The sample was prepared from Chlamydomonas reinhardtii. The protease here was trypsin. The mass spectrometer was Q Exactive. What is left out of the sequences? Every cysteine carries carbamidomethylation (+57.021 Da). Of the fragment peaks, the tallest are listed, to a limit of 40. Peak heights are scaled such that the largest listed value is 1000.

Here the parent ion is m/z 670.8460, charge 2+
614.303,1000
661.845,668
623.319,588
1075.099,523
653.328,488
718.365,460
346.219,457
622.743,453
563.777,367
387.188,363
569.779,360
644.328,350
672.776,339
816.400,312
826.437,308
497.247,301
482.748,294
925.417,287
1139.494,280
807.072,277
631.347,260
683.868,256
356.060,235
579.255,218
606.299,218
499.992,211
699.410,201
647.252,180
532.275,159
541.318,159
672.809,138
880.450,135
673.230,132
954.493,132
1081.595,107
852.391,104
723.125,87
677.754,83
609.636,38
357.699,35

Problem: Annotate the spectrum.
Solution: 532.275 = y6+; 631.347 = y7+; 718.365 = y8+; 954.493 = y10+; 563.777 = y12++; 614.303 = y13++; 387.188 = b4+; 623.319 = b6+; 880.450 = b9+; 661.845 = parent-H2O++

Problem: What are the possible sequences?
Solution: LTGDHVSVADAAGK
Reliability: 99%

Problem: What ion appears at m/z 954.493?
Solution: Assignment for m/z 954.493: y10+, i.e. the last 10 residues (HVSVADAAGK), charge 1+.

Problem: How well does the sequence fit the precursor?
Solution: Theoretical m/z = 670.8439, thus error = +3.2 ppm.

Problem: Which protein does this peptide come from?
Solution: fumarate hydratase (CHLRE_06g254400v5, A8HYA9), residues 73 to 86.

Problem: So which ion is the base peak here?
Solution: The peak at m/z 614.303 is the ion y13++, which here means the last 13 residues (TGDHVSVADAAGK), charge 2+.